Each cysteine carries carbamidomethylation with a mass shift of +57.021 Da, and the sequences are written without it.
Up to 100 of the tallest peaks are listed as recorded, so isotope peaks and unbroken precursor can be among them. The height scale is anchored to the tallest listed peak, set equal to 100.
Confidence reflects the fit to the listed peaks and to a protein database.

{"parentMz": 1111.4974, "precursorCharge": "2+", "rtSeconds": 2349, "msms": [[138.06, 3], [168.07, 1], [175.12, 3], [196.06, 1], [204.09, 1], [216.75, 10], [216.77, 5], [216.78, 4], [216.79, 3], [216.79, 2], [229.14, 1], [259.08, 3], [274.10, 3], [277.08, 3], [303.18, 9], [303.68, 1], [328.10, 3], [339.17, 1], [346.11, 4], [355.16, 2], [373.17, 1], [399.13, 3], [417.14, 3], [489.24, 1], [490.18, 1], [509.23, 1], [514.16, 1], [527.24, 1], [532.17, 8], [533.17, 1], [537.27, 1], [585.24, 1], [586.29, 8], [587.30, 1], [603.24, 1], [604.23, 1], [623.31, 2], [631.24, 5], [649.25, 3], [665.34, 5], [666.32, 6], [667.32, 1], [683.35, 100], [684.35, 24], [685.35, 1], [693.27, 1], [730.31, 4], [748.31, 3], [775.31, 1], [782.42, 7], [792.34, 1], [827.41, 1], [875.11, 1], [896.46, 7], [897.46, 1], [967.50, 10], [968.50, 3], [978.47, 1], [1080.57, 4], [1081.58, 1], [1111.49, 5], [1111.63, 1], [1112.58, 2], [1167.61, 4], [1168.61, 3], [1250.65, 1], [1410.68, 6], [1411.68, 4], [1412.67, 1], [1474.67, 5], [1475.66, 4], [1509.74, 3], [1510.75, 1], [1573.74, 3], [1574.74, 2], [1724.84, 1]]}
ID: EM(ox)SADVVCM(ox)SLANVPPGEQR
Confidence: secure, 99%
Modifications: oxidation on M2 and oxidation on M9; Elemental formula: C89H148N26O34S3; Precursor error: -0.5 ppm; Explained intensity: 81%; Precursor neutral mass: 2220.980 Da; Order not shown by the fragments: E1-M2, S3-V6, C8-M9, G17-E18
Matched peaks: 175.12 is y1, 303.18 is y2, 489.24 is y4, 586.29 is y5, 683.35 is y6, 782.42 is y7, 896.46 is y8, 967.50 is y9, 1080.57 is y10, 1167.61 is y11, 1474.67 is y13, 1573.74 is y14, 277.08 is b2, 649.25 is b6, 748.31 is b7, 665.34 is y6-H2O, 666.32 is y6-NH3, 1250.65 is y12-CH4SO, 1410.68 is y13-CH4SO, 1509.74 is y14-CH4SO, 259.08 is b2-H2O, 346.11 is b3-H2O, 417.14 is b4-H2O, 532.17 is b5-H2O, 631.24 is b6-H2O, 730.31 is b7-H2O, 1111.49 is parent++, 274.10 is SAD internal, 373.17 is SADV internal, 509.23 is PPGEQ internal, 533.17 is b5-H2O M+1, 587.30 is y5 M+1, 667.32 is y6-NH3 M+1, 684.35 is y6 M+1, 685.35 is y6 M+2, 897.46 is y8 M+1, 968.50 is y9 M+1, 1081.58 is y10 M+1, 1168.61 is y11 M+1, 1411.68 is y13-CH4SO M+1, 1412.67 is y13-CH4SO M+2, 1510.75 is y14-CH4SO M+1, 1574.74 is y14 M+1

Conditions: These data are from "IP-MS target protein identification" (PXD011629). Conditions of this sample: material: SDS-PAGE gel band of immunoprecipitate; treatment: immunoprecipitation with monoclonal antibody; extract: antibody pull-down, in-gel digest. Protease used: trypsin. The experiment used HCD for fragmentation.